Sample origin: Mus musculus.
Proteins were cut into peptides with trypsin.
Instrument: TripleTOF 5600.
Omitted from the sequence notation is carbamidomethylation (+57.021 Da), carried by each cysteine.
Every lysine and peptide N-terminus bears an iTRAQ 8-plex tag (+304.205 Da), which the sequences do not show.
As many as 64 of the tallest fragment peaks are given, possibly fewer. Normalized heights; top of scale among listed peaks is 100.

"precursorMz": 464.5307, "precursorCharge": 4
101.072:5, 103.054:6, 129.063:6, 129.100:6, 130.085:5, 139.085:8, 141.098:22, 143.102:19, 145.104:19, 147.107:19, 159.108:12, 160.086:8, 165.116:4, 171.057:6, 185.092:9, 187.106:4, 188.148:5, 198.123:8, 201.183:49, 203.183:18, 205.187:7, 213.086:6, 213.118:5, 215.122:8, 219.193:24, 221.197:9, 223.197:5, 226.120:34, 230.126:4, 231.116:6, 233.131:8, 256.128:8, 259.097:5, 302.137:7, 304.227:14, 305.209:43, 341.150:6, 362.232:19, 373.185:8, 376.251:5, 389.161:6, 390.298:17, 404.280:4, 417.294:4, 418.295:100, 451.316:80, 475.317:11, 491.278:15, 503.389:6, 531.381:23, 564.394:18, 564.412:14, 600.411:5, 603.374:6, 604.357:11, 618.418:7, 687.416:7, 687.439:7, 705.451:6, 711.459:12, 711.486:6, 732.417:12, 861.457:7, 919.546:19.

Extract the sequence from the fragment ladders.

Precursor at m/z 464.5307 and 4+, hence neutral mass 1854.094 Da.

y ladder, read from the C-terminal end, beginning with water plus a proton (19.018):
y1 451.316: +432.298 = K(+304.21)
y2 564.394: +113.078 = L/I
y3 711.459: +147.065 = F
Last y -> MH+ (whole peptide): 1143.64 = a gap of unknown composition

The b series goes from the N-terminus, and its starting value is a proton (1.007):
b1 418.295: +417.288 = L/I with the terminal +304.21
b2 531.381: +113.086 = L/I
b3 618.418: +87.037 = S
b4 705.451: +87.033 = S
b6 919.546: +214.095 = a mass that would fit D + V

Joining the ladders at b 919.546 and y 711.459: 225.10 = a mass that would fit P + Q

These steps get as far as LLSS[214.095 Da][225.10 Da]FLK, leaving the gaps open. Each L may be isoleucine.

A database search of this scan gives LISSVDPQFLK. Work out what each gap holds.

VD weighs 214.095, for the gap of 214.095.
PQ weighs 225.111, for the gap of 225.10.
Its calculated mass is 1854.108 Da, and the precursor gives 1854.094.

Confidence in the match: 99%
Fragment ions: b1 418.295; y1 451.316; tag ion 305.209; b2 531.381; b6 919.546; y2 564.394; a1 390.298; y3 711.459; PQF internal 373.185; b4-H2O 687.439; SVD internal 302.137; b3 618.418; b4 705.451; a2 503.389; b3-H2O 600.411; immonium Q 101.072